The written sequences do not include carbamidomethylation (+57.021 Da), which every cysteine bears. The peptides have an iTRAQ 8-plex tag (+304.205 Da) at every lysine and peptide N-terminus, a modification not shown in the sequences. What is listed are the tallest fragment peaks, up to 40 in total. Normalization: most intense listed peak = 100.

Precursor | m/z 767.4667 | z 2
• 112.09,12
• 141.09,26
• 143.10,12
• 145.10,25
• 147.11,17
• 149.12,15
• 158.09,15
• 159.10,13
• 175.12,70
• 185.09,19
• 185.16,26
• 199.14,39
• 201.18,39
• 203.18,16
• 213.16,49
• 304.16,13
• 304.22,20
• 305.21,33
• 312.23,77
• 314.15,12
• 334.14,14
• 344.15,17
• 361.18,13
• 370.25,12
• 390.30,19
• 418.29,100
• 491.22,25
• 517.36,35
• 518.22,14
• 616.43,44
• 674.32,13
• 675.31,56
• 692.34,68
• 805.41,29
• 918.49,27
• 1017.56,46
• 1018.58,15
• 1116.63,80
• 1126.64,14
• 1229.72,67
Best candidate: IVVIIPSFGER
Confidence in the match: firm, 99%
Share of listed intensity explained: 75% | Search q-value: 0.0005 | Protein match: Cysteine synthase (CysK, B7S487) | Organism: Phaeodactylum tricornutum | Observed mass: 1532.919 Da | Order taken from the database: P6-F8
Peaks accounted for: R-NH3 immonium at 112.09 | y1-NH3+ at 158.09 | y1+ at 175.12 | int. PS at 185.09 | int. VI-CO at 185.16 | int. VV at 199.14 | int. VI at 213.16 | y2+ at 304.16 | cleaved tag at 305.21 | int. VVI at 312.23 | y3-NH3+ at 344.15 | y3+ at 361.18 | a1+ at 390.30 | b1+ at 418.29 | y4-NH3+ at 491.22 | b2+ at 517.36 | int. PSFGE at 518.22 | b3+ at 616.43 | y6-H2O+ at 674.32 | y6-NH3+ at 675.31 | y6+ at 692.34 | y7+ at 805.41 | y8+ at 918.49 | y9+ at 1017.56 | y10+ at 1116.63

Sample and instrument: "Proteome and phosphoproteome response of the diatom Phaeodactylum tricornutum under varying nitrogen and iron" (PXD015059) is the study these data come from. The sample under study is from Phaeodactylum tricornutum. Sample details: material: cells. The digesting enzyme was trypsin. Run on LTQ Orbitrap Velos.